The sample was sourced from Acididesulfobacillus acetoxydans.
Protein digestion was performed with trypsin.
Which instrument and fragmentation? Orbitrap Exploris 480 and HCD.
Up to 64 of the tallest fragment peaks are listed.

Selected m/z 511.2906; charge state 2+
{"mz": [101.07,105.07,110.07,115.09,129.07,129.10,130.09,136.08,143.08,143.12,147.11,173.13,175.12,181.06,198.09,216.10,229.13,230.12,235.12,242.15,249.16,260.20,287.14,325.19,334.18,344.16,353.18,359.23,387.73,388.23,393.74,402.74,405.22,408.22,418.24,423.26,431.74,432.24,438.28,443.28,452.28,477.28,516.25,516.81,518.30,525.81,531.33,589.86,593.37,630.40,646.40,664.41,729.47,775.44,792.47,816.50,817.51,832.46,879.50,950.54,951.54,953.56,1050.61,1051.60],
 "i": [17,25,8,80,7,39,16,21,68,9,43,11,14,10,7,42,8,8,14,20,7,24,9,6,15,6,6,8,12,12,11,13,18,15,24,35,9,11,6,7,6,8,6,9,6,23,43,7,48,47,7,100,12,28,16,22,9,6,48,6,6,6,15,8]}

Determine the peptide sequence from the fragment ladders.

The neutral mass of the precursor (m/z 511.2906, 2+) is 1020.567 Da.

The y ions, taken from the C-terminus, build up from water plus a proton (19.018):
y1 147.11: +128.09 = K
y2 260.20: +113.09 = L/I
y3 423.26: +163.06 = Y
y5 593.37: +170.11 = a gap that fits A + V, or G + L/I (order open)
y6 664.41: +71.04 = A
y7 792.47: +128.06 = Q
y8 879.50: +87.03 = S
y9 950.54: +71.04 = A
How far from the last y ion to MH+? 71.03 = A

From a start of one proton (1.007), the b ions read from the N-terminal end:
b2 143.08: +142.07 = a mass that would fit A + A
b3 230.12: +87.04 = S

Reading, N- to C-terminus: AASQA<gap 170.11>YLK (unresolved stretches are given as masses). L stands for leucine or isoleucine, which have the same mass.

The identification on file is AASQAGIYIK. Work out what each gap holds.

GI accounts for the 170.11 gap (calc. 170.106).
Peptide mass: 1020.560 Da (calculated).

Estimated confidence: high
Matched peaks: 147.11 -> y1, 260.20 -> y2, 423.26 -> y3, 593.37 -> y5, 664.41 -> y6, 792.47 -> y7, 879.50 -> y8, 950.54 -> y9, 143.08 -> b2, 230.12 -> b3, 129.10 -> y1-18, 130.09 -> y1-17, 775.44 -> y7-17, 431.74 -> y8-17(2+), 115.09 -> a2, 198.09 -> int(SQ-18), 216.10 -> int(SQ), 287.14 -> int(ASQ), 334.18 -> int(GIY), 344.16 -> int(SQAG), 405.22 -> int(AGIY), 101.07 -> Imm-Q, 136.08 -> Imm-Y, 951.54 -> y9 13C
Apparently also in the isolation window: AGIIKPHSVVITAAR (3+), giving 129.07 -> b2, 175.12 -> y1, 242.15 -> b3, 418.24 -> y4, 531.33 -> y5, 630.40 -> y6, 729.47 -> y7, 816.50 -> y8, 953.56 -> y9, 1050.61 -> y10